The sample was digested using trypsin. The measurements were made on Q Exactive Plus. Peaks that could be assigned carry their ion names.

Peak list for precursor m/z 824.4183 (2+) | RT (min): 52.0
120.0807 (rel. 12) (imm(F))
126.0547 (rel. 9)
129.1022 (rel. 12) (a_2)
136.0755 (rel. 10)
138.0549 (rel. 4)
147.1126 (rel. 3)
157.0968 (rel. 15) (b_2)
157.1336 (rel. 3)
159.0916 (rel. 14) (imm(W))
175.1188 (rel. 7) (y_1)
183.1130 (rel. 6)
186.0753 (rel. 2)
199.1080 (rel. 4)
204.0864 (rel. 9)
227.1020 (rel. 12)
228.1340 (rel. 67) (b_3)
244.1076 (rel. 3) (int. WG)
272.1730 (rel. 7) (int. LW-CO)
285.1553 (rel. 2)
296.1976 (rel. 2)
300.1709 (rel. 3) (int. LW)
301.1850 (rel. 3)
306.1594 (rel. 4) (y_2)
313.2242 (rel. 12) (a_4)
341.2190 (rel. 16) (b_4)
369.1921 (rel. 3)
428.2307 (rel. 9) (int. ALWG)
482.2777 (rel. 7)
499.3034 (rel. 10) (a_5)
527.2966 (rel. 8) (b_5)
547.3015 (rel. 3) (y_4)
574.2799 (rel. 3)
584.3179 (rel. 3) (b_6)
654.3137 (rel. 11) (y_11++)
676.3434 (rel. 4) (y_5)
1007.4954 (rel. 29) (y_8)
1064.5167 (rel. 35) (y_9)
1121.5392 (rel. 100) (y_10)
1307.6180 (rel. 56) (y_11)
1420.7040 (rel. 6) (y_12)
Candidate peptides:
* GVALWGGPSFEQIMR [99%]
Modifications: none; Theoretical neutral mass: 1646.8239 Da; Matched intensity: 84%; Bond coverage: 10 of 14; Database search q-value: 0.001